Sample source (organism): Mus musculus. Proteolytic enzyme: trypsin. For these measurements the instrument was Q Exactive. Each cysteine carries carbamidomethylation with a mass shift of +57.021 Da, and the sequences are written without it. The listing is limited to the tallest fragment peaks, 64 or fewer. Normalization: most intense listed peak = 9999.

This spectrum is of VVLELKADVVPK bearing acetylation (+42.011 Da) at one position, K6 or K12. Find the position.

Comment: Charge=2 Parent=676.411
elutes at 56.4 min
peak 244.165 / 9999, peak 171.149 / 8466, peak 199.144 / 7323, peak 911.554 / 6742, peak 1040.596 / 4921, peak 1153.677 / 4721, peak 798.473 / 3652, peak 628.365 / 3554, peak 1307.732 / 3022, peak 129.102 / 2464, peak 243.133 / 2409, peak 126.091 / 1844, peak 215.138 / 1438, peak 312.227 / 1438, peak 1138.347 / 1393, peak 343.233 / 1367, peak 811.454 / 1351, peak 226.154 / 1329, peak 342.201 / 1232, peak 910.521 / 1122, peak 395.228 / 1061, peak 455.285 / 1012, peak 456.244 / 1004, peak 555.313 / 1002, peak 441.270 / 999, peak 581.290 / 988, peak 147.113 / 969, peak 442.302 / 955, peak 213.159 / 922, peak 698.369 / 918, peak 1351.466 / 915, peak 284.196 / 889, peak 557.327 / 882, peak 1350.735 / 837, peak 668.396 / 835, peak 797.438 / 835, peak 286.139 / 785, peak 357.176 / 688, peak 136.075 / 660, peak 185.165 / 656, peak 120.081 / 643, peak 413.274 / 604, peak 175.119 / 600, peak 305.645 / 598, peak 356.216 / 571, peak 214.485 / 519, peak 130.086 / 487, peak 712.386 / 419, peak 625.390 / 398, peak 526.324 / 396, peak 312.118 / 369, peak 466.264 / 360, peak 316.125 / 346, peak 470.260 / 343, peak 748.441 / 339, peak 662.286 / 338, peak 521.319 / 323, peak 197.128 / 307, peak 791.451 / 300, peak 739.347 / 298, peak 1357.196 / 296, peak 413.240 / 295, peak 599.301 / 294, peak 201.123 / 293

The modification sits at K6, so the peptide is VVLELK[+42.0106]ADVVPK. y2 at 244.165, y3 at 343.233 and y6 at 628.365 will fit K6 but will not fit K12.

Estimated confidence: 0.99
What each peak is: imm K(ac)-17 126.091; y1-18 129.102; y1-17 130.086; y1 147.113; a2 171.149; int. VL-28 185.165; int. VP 197.128; b2 199.144; int. VL 213.159; int. LE-28 215.138; y2-18 226.154; int. LE 243.133; y2 244.165; int. LK[+42.0106] 284.196; int. ADV 286.139; b3 312.227; int. VLE 342.201; y3 343.233; int. LEL 356.216; int. K[+42.0106]AD 357.176; int. ELK[+42.0106]-18 395.228; int. ELK[+42.0106] 413.240; a4 413.274; b4 441.270; y4 442.302; int. VLEL 455.285; int. K[+42.0106]ADV 456.244; int. LK[+42.0106]AD 470.260; int. LELK[+42.0106] 526.324; y5 557.327; y6 628.365; y7 798.473; b8 910.521; y8 911.554; y9 1040.596; y10 1153.677